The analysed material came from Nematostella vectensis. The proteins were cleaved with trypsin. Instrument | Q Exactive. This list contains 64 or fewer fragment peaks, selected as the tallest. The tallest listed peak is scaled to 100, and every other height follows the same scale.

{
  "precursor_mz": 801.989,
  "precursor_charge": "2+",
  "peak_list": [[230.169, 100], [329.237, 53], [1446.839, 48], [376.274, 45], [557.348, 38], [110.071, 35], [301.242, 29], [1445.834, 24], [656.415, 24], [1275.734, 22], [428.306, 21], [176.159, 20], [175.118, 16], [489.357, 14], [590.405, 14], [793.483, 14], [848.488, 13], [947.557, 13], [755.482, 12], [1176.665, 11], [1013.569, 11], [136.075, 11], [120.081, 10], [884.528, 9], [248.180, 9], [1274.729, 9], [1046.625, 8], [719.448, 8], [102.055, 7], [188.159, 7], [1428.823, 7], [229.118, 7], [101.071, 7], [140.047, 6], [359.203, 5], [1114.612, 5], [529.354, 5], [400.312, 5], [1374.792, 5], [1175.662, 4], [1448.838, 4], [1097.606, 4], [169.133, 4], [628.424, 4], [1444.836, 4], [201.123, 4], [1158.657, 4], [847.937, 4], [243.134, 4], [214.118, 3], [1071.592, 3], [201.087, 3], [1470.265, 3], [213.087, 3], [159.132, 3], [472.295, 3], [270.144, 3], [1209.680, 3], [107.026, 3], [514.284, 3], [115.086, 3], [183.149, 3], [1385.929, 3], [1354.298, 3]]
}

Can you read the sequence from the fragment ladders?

With m/z 801.989 and charge 2+, the precursor has a neutral mass of 1601.963 Da.

Reading the y ions from the C-terminus, with water plus a proton (19.018) as the start:
y1 376.274: +357.256 = K(+229.16)
y2 489.357: +113.083 = L/I
y3 590.405: +101.048 = T
y4 719.448: +129.043 = E
y5 848.488: +129.040 = E
y6 947.557: +99.069 = V
y7 1046.625: +99.068 = V
y8 1175.662: +129.037 = E
y9 1274.729: +99.067 = V
From the last y ion to the whole peptide (MH+): 328.24 = V with the terminal +229.16

From the N-terminus, the b series, with one proton (1.007) as its origin:
b1 329.237: +328.230 = V with the terminal +229.16
b2 428.306: +99.069 = V
b3 557.348: +129.042 = E
b4 656.415: +99.067 = V
b5 755.482: +99.067 = V
b6 884.528: +129.046 = E
b7 1013.569: +129.041 = E
b8 1114.612: +101.043 = T
Last b ion to whole peptide (MH+, less water): 470.35 = a mass that would fit K(+229.16) + L/I

The peptide (+229.16)-VVEVVEETLK(+229.16) is the match, with a theoretical mass of 1601.965 Da. The mass differences alone cannot distinguish L from I.

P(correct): 99%
Interpreted peaks: 102.055 -> immonium E; 201.123 -> internal VE-CO; 229.118 -> internal VE; 230.169 -> whole tag; 301.242 -> a1; 329.237 -> b1; 376.274 -> y1; 400.312 -> a2; 428.306 -> b2; 489.357 -> y2; 529.354 -> a3; 557.348 -> b3; 590.405 -> y3; 628.424 -> a4; 656.415 -> b4; 719.448 -> y4; 755.482 -> b5; 848.488 -> y5; 884.528 -> b6; 947.557 -> y6; 1013.569 -> b7; 1046.625 -> y7; 1114.612 -> b8; 1175.662 -> y8; 1209.680 -> b9-H2O; 1274.729 -> y9